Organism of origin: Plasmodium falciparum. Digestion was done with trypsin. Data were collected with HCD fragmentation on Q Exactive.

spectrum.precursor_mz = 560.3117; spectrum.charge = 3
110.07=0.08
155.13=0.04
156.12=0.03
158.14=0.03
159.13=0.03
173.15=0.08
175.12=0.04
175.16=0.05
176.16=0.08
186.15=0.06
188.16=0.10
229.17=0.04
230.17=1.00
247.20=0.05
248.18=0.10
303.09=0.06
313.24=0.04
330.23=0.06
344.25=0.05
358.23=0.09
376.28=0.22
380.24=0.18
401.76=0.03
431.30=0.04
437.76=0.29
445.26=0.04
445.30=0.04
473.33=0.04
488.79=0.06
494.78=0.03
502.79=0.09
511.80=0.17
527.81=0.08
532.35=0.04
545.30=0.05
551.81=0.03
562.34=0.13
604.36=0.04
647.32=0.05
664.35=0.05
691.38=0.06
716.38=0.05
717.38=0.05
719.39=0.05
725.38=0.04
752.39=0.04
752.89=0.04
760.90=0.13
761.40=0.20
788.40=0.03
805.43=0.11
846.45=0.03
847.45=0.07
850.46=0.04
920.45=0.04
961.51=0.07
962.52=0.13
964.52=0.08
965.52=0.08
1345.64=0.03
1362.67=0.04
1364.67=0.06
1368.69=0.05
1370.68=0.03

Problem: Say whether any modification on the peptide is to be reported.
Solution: Yes, this peptide carries a TMT 6/10/11-plex tag on the N-terminus, a TMT 6/10/11-plex tag on K2, deamidation on N3 and a TMT 6/10/11-plex tag on K9.

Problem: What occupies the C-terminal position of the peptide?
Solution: K (lysine).

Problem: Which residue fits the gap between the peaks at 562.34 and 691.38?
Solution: Taking the difference yields 129.04, in agreement with glutamate (E), residue mass 129.04.

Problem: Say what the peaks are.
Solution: 376.28: y1 | 562.34: y3 | 691.38: y4 | 805.43: y5 | 920.45: y6 | 380.24: b3^2 | 437.76: b4^2 | 494.78: b5^2 | 788.40: y5-NH3 | 230.17: intact tag

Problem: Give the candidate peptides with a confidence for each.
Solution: [TMT6plex]-GK[TMT6plex]N[Deamidated]DNEGEK[TMT6plex] (confident, 98%)